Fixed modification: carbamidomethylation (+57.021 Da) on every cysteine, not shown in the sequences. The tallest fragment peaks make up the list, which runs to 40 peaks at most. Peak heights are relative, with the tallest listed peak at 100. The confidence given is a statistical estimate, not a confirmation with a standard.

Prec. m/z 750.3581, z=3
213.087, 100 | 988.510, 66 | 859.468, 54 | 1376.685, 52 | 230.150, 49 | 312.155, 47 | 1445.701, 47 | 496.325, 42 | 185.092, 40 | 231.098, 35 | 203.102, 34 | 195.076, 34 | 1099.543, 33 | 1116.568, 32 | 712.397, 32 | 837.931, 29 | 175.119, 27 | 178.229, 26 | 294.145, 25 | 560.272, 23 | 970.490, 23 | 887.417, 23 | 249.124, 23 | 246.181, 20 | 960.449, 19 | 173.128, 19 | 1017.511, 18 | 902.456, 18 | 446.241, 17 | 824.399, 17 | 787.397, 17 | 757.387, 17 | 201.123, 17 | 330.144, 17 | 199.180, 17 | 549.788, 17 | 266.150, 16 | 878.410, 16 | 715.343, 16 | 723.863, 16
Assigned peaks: [(213.087, "b2-H2O"), (988.510, "y8"), (859.468, "y7"), (1376.685, "y11"), (230.150, "internal TK"), (312.155, "b3-H2O"), (1445.701, "y12-H3PO4"), (496.325, "y4"), (231.098, "b2"), (203.102, "a2"), (1099.543, "y9-NH3"), (1116.568, "y9"), (712.397, "y6"), (837.931, "y14-H3PO4++"), (560.272, "b5-H2O"), (249.124, "internal FT"), (246.181, "y2"), (960.449, "y15++"), (173.128, "internal TV-CO"), (787.397, "y13-H3PO4++"), (201.123, "internal TV"), (549.788, "y9-H2O++"), (878.410, "y14-NH3++")]
Match: ETVFTKS[Phospho]PYQEFTDHLVK
Match confidence: fairly confident, 95%
Formula: C100H150N23O34P
Mass error: +3.2 ppm
Bond coverage: 9 of 17
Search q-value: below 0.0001
Protein: Small ribosomal subunit protein uS5 (Rps2, P25444)
Protein positions: 258-275

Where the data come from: The sample analysed here came from Mus musculus. The sample: strain: C57; material: sensorimotor cortex homogenate; treatment: alpha-synuclein preformed fibrils; time: 3 months post-injection; extract: phosphopeptide enrichment (PolyMAC). The digesting enzyme was trypsin. Mass spectrometer: Orbitrap Fusion Lumos. Fragmentation method: HCD.